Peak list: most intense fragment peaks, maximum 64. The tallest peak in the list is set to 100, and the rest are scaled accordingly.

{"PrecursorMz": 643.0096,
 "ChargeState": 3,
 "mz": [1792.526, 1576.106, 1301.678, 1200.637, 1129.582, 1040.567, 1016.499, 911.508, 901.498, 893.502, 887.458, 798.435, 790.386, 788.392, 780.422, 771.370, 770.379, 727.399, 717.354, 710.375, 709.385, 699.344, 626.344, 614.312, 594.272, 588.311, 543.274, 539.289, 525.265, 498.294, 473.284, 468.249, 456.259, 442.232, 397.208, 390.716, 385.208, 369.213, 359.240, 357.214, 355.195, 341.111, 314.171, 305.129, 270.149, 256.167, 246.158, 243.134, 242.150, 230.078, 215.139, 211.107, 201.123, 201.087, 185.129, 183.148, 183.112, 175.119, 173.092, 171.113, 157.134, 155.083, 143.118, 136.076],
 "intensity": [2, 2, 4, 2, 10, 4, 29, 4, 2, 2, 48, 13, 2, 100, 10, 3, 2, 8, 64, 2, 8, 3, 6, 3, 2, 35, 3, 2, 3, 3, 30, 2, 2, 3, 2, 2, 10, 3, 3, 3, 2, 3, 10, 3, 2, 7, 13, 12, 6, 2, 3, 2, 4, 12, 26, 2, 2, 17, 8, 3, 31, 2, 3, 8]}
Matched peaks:
  175.119 y1 +R
  246.158 y2 +A
  359.240 y3 +L
  473.284 y4 +N
  588.311 y5 +D
  717.354 y6 +E
  788.392 y7 +A
  887.458 y8 +V
  1016.499 y9 +E
  1129.582 y10 +L
  1200.637 y11 +A
  1301.678 y12 +T
  185.129 b2 +AL
  256.167 b3 +A
  385.208 b4 +E
  498.294 b5 +L
  626.344 b6 +Q
  727.399 b7 +T
  798.435 b8 +A
  911.508 b9 +L
  1040.567 b10 +E
  456.259 y4-17
  699.344 y6-18
  770.379 y7-18
  771.370 y7-17
  709.385 b7-18
  710.375 b7-17
  780.422 b8-18
  893.502 b9-18
  157.134 a2
  357.214 a4
  143.118 internal VA-28
  155.083 internal TA-18
  171.113 internal VA
  173.092 internal TA
  201.087 internal AE
  215.139 internal EL-28
  230.078 internal DN
  242.150 internal LQ
  243.134 internal EL
  314.171 internal LAE
  442.232 internal AELQ
Best match: ALAELQTALEVAEDNLAR
Confidence in the match: 99%
Calculated monoisotopic mass: 1926.0058 Da
Precursor error: +0.6 ppm
Matched intensity: 91%
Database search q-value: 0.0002
Observed mass: 1926.007 Da
Specificity: one end was not made by the enzyme
Residues the ladder does not order: A1-L2

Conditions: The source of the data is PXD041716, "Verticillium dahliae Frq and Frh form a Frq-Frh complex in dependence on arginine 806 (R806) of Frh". Sample from Verticillium dahliae JR2. Sample details: strain: JR2; material: mycelium; medium: simulated xylem medium; time: 2 days; extract: GFP pull-down eluate. The proteins were cleaved with trypsin. MS instrument: Q Exactive HF. Fragments with a clear isotope pattern were recalculated as singly charged ions.